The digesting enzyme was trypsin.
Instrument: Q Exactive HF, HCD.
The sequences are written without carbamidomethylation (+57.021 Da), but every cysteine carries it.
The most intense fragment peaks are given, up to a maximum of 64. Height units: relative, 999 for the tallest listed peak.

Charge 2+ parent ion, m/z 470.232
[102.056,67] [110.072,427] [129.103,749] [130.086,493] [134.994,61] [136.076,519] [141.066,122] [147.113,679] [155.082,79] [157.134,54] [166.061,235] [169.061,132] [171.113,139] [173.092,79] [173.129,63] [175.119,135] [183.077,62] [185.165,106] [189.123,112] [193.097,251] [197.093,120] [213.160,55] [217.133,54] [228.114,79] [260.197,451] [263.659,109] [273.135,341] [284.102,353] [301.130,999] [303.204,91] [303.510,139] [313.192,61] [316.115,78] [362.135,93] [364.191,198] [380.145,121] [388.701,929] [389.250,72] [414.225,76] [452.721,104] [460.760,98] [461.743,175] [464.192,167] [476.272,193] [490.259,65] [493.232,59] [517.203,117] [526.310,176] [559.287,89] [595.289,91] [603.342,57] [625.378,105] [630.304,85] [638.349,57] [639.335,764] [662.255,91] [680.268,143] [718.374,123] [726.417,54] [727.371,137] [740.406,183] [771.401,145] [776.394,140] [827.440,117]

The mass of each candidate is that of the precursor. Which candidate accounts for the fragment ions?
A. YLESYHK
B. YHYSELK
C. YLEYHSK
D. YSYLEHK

Result: B, YHYSELK.

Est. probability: 98%
Peak assignments: 301.130 -> b2 | 388.701 -> y6++ | 639.335 -> y5 | 129.103 -> y1-H2O | 147.113 -> y1 | 136.076 -> Y immonium | 130.086 -> y1-NH3 | 260.197 -> y2 | 110.072 -> H immonium | 273.135 -> a2 | 476.272 -> y4 | 464.192 -> b3 | 680.268 -> b5 | 776.394 -> y6 | 380.145 -> int(YSE) | 517.203 -> int(HYSE) | 362.135 -> int(YSE-H2O) | 662.255 -> b5-H2O | 102.056 -> E immonium | 493.232 -> int(YSEL)